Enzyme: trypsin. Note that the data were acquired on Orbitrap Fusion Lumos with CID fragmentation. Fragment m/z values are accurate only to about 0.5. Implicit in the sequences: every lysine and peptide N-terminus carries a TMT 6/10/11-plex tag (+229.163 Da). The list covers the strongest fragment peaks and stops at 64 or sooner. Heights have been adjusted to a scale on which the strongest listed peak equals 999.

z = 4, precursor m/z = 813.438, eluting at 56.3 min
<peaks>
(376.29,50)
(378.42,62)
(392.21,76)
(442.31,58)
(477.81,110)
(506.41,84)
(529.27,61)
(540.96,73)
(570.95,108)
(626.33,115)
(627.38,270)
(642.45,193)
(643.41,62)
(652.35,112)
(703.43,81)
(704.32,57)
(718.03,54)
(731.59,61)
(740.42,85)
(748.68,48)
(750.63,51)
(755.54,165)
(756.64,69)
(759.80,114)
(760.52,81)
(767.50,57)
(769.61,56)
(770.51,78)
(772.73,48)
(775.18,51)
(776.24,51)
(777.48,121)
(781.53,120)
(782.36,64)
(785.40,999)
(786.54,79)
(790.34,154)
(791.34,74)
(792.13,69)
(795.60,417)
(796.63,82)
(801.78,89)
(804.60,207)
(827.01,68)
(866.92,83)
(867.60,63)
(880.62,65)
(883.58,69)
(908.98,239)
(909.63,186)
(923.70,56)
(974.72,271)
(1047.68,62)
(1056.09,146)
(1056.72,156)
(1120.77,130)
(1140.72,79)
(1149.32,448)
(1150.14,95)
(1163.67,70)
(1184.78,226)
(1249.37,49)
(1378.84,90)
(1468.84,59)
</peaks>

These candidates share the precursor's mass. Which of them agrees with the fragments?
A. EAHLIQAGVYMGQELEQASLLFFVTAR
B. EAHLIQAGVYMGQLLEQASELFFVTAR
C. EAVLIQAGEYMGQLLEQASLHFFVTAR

C (EAVLIQAGEYMGQLLEQASLHFFVTAR).

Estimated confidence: 0.99
Assigned peaks: [(477.81, "b7^2"), (506.41, "b8^2"), (529.27, "b3"), (570.95, "b9^2"), (642.45, "b4"), (643.41, "b4 iso1"), (652.35, "b10^2"), (703.43, "y12^2"), (740.42, "y6"), (755.54, "b5"), (756.64, "b5 iso1"), (759.80, "y13^2"), (790.34, "y21^3"), (866.92, "b14^2"), (880.62, "y15^2"), (883.58, "b6"), (908.98, "y16^2"), (923.70, "b15^2"), (974.72, "y17^2"), (1056.09, "y18^2"), (1120.77, "y19^2"), (1140.72, "b9"), (1149.32, "y20^2"), (1184.78, "y21^2")]